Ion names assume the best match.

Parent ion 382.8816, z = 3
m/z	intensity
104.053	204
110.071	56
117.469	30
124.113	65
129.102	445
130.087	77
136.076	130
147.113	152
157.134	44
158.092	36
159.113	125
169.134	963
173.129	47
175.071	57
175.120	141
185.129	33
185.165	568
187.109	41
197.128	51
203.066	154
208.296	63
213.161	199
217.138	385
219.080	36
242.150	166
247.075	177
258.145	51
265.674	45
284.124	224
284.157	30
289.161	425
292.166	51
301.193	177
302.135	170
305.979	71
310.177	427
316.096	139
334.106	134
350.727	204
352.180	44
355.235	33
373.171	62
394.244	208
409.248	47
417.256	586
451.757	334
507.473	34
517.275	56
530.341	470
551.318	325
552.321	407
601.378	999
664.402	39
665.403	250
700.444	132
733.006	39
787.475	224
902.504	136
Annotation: [(175.120, "y1 +R"), (289.161, "y3 +GG"), (417.256, "y4 +K"), (530.341, "y5 +L"), (265.674, "y5²⁺"), (601.378, "y6 +A"), (301.193, "y6²⁺"), (700.444, "y7 +V"), (350.727, "y7²⁺"), (787.475, "y8 +S"), (394.244, "y8²⁺"), (902.504, "y9 +D"), (451.757, "y9²⁺"), (517.275, "y10²⁺ +M"), (158.092, "y1-NH3"), (217.138, "a2"), (157.134, "AL-CO internal"), (159.113, "SV-CO internal"), (175.071, "DS-CO internal"), (185.129, "AL internal"), (187.109, "SV internal"), (203.066, "DS internal"), (219.080, "MD-CO internal"), (247.075, "MD internal"), (258.145, "SVA internal"), (284.124, "DSV-H2O internal"), (302.135, "DSV internal"), (316.096, "MDS-H2O internal"), (334.106, "MDS internal"), (373.171, "DSVA internal"), (104.053, "M immonium")]
Proposed peptides:
1. LMDSVALKGGR: almost certain, 99%
Modifications: none
Chemical formula: C48H87N15O15S
Share of listed intensity explained: 56%
Backbone bonds with an ion: 9 of 10
Species: Homo sapiens
Neutral mass: 1145.623 Da
Order not shown by the fragments: none

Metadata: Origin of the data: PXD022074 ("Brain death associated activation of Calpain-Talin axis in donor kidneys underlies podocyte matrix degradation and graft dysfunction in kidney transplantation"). The origin of the sample is Homo sapiens. The sample: run type: fraction series; material: kidney cortex biopsy, pooled; fraction: gel slice 20. Peptides were generated by digestion with trypsin. Tandem mass spectra were obtained on Q Exactive HF.